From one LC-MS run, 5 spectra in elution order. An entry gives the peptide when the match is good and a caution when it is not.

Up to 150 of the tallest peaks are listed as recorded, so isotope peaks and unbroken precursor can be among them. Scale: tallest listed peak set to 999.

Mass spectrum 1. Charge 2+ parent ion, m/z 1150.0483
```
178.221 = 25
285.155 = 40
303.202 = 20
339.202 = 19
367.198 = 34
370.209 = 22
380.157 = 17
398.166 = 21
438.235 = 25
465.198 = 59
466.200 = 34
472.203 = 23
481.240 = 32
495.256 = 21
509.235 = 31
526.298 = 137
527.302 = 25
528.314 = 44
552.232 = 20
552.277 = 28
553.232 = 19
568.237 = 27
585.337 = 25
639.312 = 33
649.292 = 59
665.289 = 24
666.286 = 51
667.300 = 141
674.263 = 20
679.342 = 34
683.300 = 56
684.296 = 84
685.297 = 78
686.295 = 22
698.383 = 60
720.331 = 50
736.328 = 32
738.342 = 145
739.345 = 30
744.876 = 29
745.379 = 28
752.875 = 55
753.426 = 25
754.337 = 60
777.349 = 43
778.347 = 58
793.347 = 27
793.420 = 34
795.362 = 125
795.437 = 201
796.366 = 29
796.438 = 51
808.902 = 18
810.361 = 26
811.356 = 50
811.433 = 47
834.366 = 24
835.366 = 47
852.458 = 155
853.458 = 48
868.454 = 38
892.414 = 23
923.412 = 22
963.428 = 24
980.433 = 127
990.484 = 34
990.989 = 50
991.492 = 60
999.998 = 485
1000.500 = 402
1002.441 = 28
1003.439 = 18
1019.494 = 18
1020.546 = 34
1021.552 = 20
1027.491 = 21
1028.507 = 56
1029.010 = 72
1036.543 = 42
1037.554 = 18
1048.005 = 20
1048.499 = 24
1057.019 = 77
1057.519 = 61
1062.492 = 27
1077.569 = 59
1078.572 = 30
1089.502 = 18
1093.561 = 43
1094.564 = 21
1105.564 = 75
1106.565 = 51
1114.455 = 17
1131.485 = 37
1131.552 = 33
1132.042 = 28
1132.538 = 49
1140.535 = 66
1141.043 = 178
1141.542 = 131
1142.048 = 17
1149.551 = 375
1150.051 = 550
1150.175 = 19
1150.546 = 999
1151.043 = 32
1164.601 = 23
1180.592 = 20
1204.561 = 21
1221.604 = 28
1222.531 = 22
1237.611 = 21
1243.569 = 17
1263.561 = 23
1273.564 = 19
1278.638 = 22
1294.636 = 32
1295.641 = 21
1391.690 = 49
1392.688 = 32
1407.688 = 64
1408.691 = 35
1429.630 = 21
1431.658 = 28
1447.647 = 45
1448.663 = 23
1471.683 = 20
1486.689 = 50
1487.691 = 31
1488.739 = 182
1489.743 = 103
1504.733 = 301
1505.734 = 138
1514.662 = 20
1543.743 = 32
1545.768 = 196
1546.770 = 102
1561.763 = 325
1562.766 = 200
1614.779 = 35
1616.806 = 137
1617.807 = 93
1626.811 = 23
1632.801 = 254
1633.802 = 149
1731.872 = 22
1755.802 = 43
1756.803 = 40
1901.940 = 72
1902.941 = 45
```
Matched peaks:
* 303.20 = y3
* 528.31 = y5
* 585.34 = y6
* 698.38 = y7
* 795.44 = y8
* 852.46 = y9
* 1036.54 = y11
* 1093.56 = y12
* 1180.59 = y13
* 1237.61 = y14
* 1294.64 = y15
* 1407.69 = y16
* 1504.73 = y17
* 752.88 = y17²⁺
* 1561.76 = y18
* 1632.80 = y19
* 1731.87 = y20
* 1901.94 = y22
* 1000.00 = y23²⁺
* 1028.51 = y24²⁺
* 1057.02 = y25²⁺
* 398.17 = b5
* 568.24 = b7
* 667.30 = b8
* 738.34 = b9
* 795.36 = b10
* 892.41 = b11
* 1062.49 = b13
* 1263.56 = b16
* 1447.65 = b18
* 639.31 = y15-NH3²⁺
* 1543.74 = y18-H2O
* 1614.78 = y19-H2O
* 990.99 = y23-H2O²⁺
* 1019.49 = y24-H2O²⁺
* 1048.01 = y25-H2O²⁺
* 380.16 = b5-H2O
* 649.29 = b8-H2O
* 720.33 = b9-H2O
* 777.35 = b10-H2O
* 1429.63 = b18-H2O
* 1141.04 = parent-H2O²⁺
* 1150.05 = parent²⁺
* 285.16 = int. QGV
* 367.20 = int. PP[Oxidation]GV
* 438.24 = int. PP[Oxidation]GVA
* 495.26 = int. PP[Oxidation]GVAG
* 509.24 = int. P[Oxidation]AGPP[Oxidation]G
* 552.28 = int. P[Oxidation]GPQGV
* 739.35 = b9 iso1
* 796.37 = b10 iso1
* 796.44 = y8 iso1
* 853.46 = y9 iso1
* 991.49 = y23-H2O²⁺ iso1
* 1000.50 = y23²⁺ iso1
* 1029.01 = y24²⁺ iso1
* 1037.55 = y11 iso1
* 1048.50 = y25-H2O²⁺ iso1
* 1057.52 = y25²⁺ iso1
* 1094.56 = y12 iso1
* 1141.54 = parent-H2O²⁺ iso1
* 1142.05 = parent-H2O²⁺ iso2
* 1150.55 = parent²⁺ iso1
* 1151.04 = parent²⁺ iso2
* 1295.64 = y15 iso1
* 1408.69 = y16 iso1
* 1505.73 = y17 iso1
* 1562.77 = y18 iso1
* 1633.80 = y19 iso1
* 1902.94 = y22 iso1
Putative peptide: GEGGPP[Oxidation]GVAGPP[Oxidation]GGSGP[Oxidation]AGPP[Oxidation]GPQGVK
Chance of being right: 0.65
Next best: GEGGPP[Oxidation]GVAGP[Oxidation]P[Oxidation]GGSGPAGPP[Oxidation]GPQGVK (confidence 0.05)
The peaks do not settle the modification site.

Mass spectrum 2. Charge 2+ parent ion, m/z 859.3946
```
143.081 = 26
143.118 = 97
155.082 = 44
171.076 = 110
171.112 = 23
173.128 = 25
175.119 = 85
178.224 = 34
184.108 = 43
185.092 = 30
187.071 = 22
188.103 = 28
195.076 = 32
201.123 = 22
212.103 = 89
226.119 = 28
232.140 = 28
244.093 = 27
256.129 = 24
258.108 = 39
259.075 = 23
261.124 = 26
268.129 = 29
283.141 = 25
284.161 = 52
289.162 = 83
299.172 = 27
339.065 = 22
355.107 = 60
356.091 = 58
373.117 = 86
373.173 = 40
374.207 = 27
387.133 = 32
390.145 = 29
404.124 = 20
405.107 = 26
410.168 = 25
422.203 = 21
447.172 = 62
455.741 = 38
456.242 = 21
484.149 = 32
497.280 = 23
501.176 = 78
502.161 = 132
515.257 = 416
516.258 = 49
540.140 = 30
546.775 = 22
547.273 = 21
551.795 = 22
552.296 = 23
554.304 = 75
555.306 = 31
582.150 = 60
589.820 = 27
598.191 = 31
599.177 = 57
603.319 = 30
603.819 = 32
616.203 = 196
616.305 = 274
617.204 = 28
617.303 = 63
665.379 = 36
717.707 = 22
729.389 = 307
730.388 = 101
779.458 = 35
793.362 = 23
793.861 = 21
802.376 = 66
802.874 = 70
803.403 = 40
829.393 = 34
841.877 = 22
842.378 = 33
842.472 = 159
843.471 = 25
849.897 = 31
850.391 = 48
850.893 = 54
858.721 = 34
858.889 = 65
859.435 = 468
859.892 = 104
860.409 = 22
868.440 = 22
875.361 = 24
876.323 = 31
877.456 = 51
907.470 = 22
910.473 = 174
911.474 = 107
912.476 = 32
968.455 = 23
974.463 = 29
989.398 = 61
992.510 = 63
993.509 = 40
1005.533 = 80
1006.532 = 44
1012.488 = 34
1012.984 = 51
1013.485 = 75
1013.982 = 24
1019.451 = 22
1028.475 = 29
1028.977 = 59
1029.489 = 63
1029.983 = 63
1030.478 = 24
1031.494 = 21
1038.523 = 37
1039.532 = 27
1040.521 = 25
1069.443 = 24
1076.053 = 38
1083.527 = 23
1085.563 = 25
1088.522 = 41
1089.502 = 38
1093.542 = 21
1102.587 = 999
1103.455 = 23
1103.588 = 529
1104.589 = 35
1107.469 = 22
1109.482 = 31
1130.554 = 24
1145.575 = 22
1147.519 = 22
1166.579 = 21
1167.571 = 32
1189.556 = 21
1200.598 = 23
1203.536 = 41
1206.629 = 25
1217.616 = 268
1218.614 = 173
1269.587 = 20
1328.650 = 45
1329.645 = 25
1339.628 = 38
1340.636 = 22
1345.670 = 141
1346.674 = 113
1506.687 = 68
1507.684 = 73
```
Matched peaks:
* 175.12 = y1
* 289.16 = y2
* 515.26 = y4
* 616.31 = y5
* 729.39 = y6
* 842.47 = y7
* 1005.53 = y8
* 1102.59 = y9
* 551.80 = y9²⁺
* 1217.62 = y10
* 1345.67 = y11
* 373.12 = b3
* 501.18 = b4
* 616.20 = b5
* 876.32 = b7
* 989.40 = b8
* 1203.54 = b10
* 1085.56 = y9-NH3
* 1200.60 = y10-NH3
* 1328.65 = y11-NH3
* 793.36 = y13-NH3²⁺
* 195.08 = b2-H2O
* 355.11 = b3-H2O
* 356.09 = b3-NH3
* 484.15 = b4-NH3
* 598.19 = b5-H2O
* 599.18 = b5-NH3
* 185.09 = a2
* 850.39 = parent-H2O²⁺
* 244.09 = int. QD
* 261.12 = int. PY
* 374.21 = int. PYI
* 404.12 = int. C[Carbamidomethyl]QD
* 516.26 = y4 iso1
* 552.30 = y9²⁺ iso1
* 617.20 = b5 iso1
* 617.30 = y5 iso1
* 730.39 = y6 iso1
* 793.86 = y13-NH3²⁺ iso1
* 843.47 = y7 iso1
* 850.89 = parent-H2O²⁺ iso1
* 1006.53 = y8 iso1
* 1103.59 = y9 iso1
* 1104.59 = y9 iso2
* 1218.61 = y10 iso1
* 1329.65 = y11-NH3 iso1
* 1346.67 = y11 iso1
Putative peptide: N[Deamidated]PC[Carbamidomethyl]QDPYILTPENR
Chance of being right: 0.45
Next best: NPC[Carbamidomethyl]Q[Deamidated]DPYILTPENR (confidence 0.45)
The peaks do not settle the modification site.

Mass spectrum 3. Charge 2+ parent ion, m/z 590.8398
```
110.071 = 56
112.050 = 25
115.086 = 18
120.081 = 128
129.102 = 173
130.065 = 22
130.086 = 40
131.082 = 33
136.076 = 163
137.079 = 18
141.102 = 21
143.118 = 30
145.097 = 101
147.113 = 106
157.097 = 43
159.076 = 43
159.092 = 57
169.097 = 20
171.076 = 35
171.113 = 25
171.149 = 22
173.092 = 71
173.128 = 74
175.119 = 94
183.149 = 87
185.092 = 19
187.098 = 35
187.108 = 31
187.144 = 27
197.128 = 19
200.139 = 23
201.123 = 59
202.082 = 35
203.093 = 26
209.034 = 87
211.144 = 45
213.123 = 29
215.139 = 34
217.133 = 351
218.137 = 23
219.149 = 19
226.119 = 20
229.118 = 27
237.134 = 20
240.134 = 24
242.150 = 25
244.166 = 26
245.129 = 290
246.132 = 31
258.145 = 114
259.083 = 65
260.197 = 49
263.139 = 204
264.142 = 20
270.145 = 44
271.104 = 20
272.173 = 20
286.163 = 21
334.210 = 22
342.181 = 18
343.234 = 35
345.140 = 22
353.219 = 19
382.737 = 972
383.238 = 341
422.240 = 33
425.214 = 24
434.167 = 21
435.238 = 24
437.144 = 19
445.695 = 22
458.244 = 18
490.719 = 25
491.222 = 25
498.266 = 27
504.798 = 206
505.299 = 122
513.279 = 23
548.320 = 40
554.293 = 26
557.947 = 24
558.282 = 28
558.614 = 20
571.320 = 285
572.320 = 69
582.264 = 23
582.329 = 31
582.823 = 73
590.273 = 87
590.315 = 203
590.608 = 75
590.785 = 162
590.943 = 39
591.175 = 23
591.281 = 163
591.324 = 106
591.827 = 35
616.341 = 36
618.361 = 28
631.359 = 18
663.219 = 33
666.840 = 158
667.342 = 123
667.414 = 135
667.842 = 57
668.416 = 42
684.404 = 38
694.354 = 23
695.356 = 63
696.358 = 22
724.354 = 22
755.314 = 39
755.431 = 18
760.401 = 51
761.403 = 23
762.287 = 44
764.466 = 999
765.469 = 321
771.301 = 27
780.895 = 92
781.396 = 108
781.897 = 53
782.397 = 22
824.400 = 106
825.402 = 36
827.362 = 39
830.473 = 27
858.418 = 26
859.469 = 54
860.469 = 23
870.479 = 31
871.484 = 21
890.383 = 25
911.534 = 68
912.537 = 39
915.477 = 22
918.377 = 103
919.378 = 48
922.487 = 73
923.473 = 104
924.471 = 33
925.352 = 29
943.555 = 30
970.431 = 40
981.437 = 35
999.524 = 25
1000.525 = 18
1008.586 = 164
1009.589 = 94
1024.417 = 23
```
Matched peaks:
* 147.11 = y1
* 343.23 = y3
* 667.41 = y7
* 334.21 = y7²⁺
* 764.47 = y8
* 382.74 = y8²⁺
* 911.53 = y9
* 1008.59 = y10
* 504.80 = y10²⁺
* 173.09 = b2
* 270.15 = b3
* 129.10 = y1-H2O
* 130.09 = y1-NH3
* 145.10 = a2
* 242.15 = a3
* 582.33 = parent-NH3²⁺
* 226.12 = int. GAP
* 342.18 = int. PFP
* 422.24 = int. PPVGA
* 120.08 = imm. F
* 383.24 = y8²⁺ iso1
* 505.30 = y10²⁺ iso1
* 668.42 = y7 iso1
* 765.47 = y8 iso1
* 912.54 = y9 iso1
* 1009.59 = y10 iso1
Putative peptide: TAPFPPVGAPVK
Chance of being right: 0.99
Next best: n/a
Chemical formula: C57H89N13O14 | Precursor mass error: -0.1 ppm | Peptide ends: one end was not made by the enzyme | Residues whose order the peaks leave open: T1-A2, P6-A9, P10-V11

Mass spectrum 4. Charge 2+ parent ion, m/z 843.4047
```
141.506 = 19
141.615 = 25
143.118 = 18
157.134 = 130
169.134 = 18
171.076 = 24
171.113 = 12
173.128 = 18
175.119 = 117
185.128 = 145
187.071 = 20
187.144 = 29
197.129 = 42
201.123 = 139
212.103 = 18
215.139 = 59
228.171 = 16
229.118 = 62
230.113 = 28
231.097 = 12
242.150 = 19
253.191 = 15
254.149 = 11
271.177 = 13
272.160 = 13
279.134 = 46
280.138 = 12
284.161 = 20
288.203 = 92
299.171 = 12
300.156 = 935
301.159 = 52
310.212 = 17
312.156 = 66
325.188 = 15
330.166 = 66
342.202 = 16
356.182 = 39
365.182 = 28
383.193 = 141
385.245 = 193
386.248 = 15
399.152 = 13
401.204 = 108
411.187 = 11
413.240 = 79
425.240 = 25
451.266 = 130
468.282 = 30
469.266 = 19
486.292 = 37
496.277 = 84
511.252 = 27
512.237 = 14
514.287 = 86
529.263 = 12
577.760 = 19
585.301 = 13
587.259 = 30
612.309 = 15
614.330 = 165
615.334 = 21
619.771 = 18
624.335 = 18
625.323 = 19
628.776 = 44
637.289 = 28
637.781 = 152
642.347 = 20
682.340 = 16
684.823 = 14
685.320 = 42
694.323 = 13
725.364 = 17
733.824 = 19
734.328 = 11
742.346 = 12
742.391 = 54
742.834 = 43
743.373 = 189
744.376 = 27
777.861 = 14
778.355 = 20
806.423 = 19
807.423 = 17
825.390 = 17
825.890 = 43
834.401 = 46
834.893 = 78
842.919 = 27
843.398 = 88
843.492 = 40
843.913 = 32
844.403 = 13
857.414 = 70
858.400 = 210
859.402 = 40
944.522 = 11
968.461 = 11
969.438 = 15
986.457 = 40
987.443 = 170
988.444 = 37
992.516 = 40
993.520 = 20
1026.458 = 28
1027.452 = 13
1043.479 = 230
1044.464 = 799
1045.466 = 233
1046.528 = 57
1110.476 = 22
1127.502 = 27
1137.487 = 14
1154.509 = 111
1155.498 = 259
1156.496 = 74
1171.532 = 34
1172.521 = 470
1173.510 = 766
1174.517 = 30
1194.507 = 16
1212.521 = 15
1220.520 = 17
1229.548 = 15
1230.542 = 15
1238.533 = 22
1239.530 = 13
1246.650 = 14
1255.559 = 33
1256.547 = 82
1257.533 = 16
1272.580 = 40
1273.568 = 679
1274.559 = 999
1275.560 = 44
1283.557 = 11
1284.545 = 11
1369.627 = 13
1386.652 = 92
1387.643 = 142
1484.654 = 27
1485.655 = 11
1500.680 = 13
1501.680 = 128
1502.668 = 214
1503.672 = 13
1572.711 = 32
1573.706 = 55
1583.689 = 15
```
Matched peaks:
* 175.12 = y1
* 288.20 = y2
* 451.27 = y3
* 614.33 = y4
* 743.37 = y5
* 858.40 = y6
* 987.44 = y7
* 1044.46 = y8
* 1172.52 = y9
* 1273.57 = y10
* 637.29 = y10²⁺
* 1386.65 = y11
* 1501.68 = y12
* 1572.71 = y13
* 185.13 = b2
* 300.16 = b3
* 413.24 = b4
* 514.29 = b5
* 642.35 = b6
* 271.18 = y2-NH3
* 969.44 = y7-H2O
* 1026.46 = y8-H2O
* 1154.51 = y9-H2O
* 1155.50 = y9-NH3
* 577.76 = y9-H2O²⁺
* 1255.56 = y10-H2O
* 1256.55 = y10-NH3
* 628.78 = y10-NH3²⁺
* 1369.63 = y11-NH3
* 684.82 = y11-H2O²⁺
* 685.32 = y11-NH3²⁺
* 1484.65 = y12-NH3
* 742.35 = y12-H2O²⁺
* 742.83 = y12-NH3²⁺
* 777.86 = y13-H2O²⁺
* 778.36 = y13-NH3²⁺
* 496.28 = b5-H2O
* 624.34 = b6-H2O
* 625.32 = b6-NH3
* 682.34 = b7-NH3
* 157.13 = a2
* 272.16 = a3
* 385.25 = a4
* 486.29 = a5
* 834.40 = parent-H2O²⁺
* 834.89 = parent-NH3²⁺
* 187.07 = int. AN[Deamidated]
* 187.14 = int. LT-CO
* 197.13 = int. LT-H2O
* 201.12 = int. N[Deamidated]L-CO
* 212.10 = int. TQ-H2O
* 215.14 = int. LT
* 229.12 = int. N[Deamidated]L
* 230.11 = int. TQ
* 312.16 = int. N[Deamidated]LT-H2O
* 330.17 = int. N[Deamidated]LT
* 401.20 = int. AN[Deamidated]LT
* 301.16 = b3 iso1
* 386.25 = a4 iso1
* 615.33 = y4 iso1
* 744.38 = y5 iso1
* 859.40 = y6 iso1
* 988.44 = y7 iso1
* 1027.45 = y8-H2O iso1
* 1045.47 = y8 iso1
* 1156.50 = y9-NH3 iso1
* 1387.64 = y11 iso1
* 1485.66 = y12-NH3 iso1
* 1573.71 = y13 iso1
Putative peptide: LAN[Deamidated]LTQGEDQ[Deamidated]YYLR
Chance of being right: 0.99
Next best: n/a
Chemical formula: C74H112N18O27 | Precursor mass error: +0.2 ppm | Residues whose order the peaks leave open: none

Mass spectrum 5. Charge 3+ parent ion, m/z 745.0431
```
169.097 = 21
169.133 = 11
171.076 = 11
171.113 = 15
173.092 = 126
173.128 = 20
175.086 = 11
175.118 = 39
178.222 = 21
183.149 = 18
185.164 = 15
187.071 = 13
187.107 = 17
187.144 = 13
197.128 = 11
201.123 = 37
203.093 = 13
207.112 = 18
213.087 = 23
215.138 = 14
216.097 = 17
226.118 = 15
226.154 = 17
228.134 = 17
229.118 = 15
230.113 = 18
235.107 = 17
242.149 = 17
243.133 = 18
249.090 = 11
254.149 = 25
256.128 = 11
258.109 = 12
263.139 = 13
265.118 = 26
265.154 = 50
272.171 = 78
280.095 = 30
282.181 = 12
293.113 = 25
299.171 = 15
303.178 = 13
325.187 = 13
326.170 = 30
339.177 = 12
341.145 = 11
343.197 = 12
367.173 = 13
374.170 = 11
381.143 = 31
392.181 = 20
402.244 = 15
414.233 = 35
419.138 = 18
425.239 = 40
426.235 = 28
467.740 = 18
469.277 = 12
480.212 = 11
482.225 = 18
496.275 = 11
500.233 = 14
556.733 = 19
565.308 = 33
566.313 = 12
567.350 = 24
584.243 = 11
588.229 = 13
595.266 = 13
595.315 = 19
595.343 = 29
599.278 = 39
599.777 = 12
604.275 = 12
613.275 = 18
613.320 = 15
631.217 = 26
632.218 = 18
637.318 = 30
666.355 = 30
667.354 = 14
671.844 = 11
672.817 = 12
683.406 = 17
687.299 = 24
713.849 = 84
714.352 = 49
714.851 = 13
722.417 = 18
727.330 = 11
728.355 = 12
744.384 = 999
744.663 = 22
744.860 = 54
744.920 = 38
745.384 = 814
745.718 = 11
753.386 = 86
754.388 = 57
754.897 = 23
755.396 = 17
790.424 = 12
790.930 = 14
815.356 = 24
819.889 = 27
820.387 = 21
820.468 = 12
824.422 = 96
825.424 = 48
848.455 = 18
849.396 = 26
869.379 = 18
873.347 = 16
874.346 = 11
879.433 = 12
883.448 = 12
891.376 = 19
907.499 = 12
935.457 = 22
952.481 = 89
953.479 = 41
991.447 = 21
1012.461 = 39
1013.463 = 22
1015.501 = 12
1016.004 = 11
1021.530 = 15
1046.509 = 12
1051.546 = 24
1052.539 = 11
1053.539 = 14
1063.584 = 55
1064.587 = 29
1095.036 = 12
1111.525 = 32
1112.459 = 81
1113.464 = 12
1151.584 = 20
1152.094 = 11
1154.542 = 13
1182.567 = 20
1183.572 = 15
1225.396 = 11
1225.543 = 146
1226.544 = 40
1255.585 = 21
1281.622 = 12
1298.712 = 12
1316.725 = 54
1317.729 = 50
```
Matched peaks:
* 175.12 = y1
* 303.18 = y2
* 402.24 = y3
* 565.31 = y4
* 666.36 = y5
* 753.39 = y6
* 824.42 = y7
* 952.48 = y8
* 1051.55 = y9
* 713.85 = y12²⁺
* 819.89 = y14²⁺
* 171.11 = b2
* 496.28 = b5
* 595.34 = b6
* 1182.57 = b11
* 1281.62 = b12
* 935.46 = y8-NH3
* 467.74 = y8-H2O²⁺
* 567.35 = a6
* 299.17 = int. VQA
* 326.17 = int. LPD
* 425.24 = int. PDLV
* 588.23 = int. PDPN[Deamidated]Y
* 637.32 = int. PDLVPD
* 687.30 = int. PDPN[Deamidated]YV
* 566.31 = y4 iso1
* 667.35 = y5 iso1
* 714.35 = y12²⁺ iso1
* 714.85 = y12²⁺ iso2
* 754.39 = y6 iso1
* 755.40 = y6 iso2
* 820.39 = y14²⁺ iso1
* 825.42 = y7 iso1
* 953.48 = y8 iso1
* 1183.57 = b11 iso1
Putative peptide: GLPDLVPDPN[Deamidated]YVQASTYVQR
Chance of being right: 0.95
Next best: n/a
Chemical formula: C100H153N25O33 | Precursor mass error: +0.5 ppm | Residues whose order the peaks leave open: G1-L2, P3-L5, P7-D8, P9-Y11

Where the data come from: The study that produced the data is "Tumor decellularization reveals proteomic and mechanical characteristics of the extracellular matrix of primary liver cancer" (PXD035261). Sample origin: Homo sapiens. The peptides result from digestion with trypsin. Spectra were recorded on Orbitrap Fusion Lumos using HCD fragmentation.